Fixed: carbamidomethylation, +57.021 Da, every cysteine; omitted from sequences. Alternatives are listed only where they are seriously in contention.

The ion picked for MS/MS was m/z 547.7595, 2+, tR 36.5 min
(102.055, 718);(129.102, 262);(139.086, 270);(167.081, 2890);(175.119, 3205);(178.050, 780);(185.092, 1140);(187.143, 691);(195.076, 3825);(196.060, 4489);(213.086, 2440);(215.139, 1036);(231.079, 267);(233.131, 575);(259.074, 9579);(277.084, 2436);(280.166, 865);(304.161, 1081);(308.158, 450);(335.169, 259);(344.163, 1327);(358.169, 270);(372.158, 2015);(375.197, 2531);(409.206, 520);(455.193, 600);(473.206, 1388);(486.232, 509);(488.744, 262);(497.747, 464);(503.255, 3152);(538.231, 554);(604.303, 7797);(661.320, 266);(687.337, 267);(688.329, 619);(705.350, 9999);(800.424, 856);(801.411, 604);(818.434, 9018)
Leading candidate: EM(+15.99)LTTQAER - 99%
Modified residues: oxidation on M2
Elemental formula: C43H75N13O18S
Theoretical neutral mass: 1093.5074 Da
Backbone bonds with an ion: 7 of 8
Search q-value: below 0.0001
Observed mass: 1093.504 Da
Peak identities:
102.055  a(1)
175.119  y(1)
187.143  LT-CO internal
213.086  b(2)-CH4SO
215.139  LT internal
259.074  b(2)-H2O
277.084  b(2)
304.161  y(2)
358.169  y(3)-NH3
372.158  b(3)-H2O
375.197  y(3)
473.206  b(4)-H2O
486.232  y(4)-NH3
503.255  y(4)
604.303  y(5)
687.337  y(6)-H2O
688.329  y(6)-NH3
705.350  y(6)
800.424  y(7)-H2O
801.411  y(7)-NH3
818.434  y(7)

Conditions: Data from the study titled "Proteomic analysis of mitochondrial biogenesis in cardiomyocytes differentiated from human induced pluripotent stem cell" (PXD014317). Organisms in this study: Homo sapiens and Mus musculus. Recorded for this sample: material: heart; time: adult (90 days); extract: mitochondria-enriched protein extract. Protease used: trypsin. Instrument: Q Exactive.